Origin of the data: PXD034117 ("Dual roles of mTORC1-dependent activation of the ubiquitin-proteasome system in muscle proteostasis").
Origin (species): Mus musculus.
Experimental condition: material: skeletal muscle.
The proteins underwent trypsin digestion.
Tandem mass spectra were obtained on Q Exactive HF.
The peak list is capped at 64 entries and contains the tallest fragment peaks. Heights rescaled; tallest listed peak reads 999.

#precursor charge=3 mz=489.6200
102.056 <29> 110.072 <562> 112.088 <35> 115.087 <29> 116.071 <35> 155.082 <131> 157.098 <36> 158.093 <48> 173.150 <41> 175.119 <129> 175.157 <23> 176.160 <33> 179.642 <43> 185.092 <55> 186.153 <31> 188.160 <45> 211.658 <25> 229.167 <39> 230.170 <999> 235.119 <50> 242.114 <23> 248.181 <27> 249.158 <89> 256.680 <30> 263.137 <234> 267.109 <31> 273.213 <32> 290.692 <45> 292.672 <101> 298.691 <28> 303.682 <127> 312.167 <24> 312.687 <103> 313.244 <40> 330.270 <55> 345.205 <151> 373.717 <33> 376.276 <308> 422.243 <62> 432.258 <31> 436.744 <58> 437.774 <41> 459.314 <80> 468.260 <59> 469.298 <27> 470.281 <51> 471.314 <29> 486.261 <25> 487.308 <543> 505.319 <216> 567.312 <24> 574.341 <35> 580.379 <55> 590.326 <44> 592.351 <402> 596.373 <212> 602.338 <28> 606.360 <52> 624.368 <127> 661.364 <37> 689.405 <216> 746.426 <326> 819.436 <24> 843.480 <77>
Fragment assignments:
376.28 → y1 +K(tmt)
505.32 → y2 +E
592.35 → y3 +S
689.41 → y4 +P
345.21 → y4(2+)
746.43 → y5 +G
373.72 → y5(2+)
843.48 → y6 +P
422.24 → y6(2+)
487.31 → b2 +K(tmt)E
624.37 → b3 +H
312.69 → b3(2+)
574.34 → y3-H2O
469.30 → b2-H2O
470.28 → b2-NH3
606.36 → b3-H2O
303.68 → b3-H2O(2+)
330.27 → a1
459.31 → a2
596.37 → a3
155.08 → int(PG)
157.10 → int(PS-CO)
185.09 → int(PS)
235.12 → int(HP)
242.11 → int(GPS)
267.11 → int(EH)
102.06 → Imm-E
110.07 → Imm-H
230.17 → intact tag
Likeliest peptide: K(tmt)EHPGPSEK(tmt)
Chance of being right: 65%
Could also be: (tmt)-KEHPGPSEK(tmt) (30%)
Localization is not certain.
Protein: Triadin (Trdn, E9Q9K5)
Organism: Mus musculus
Precursor neutral mass: 1465.838 Da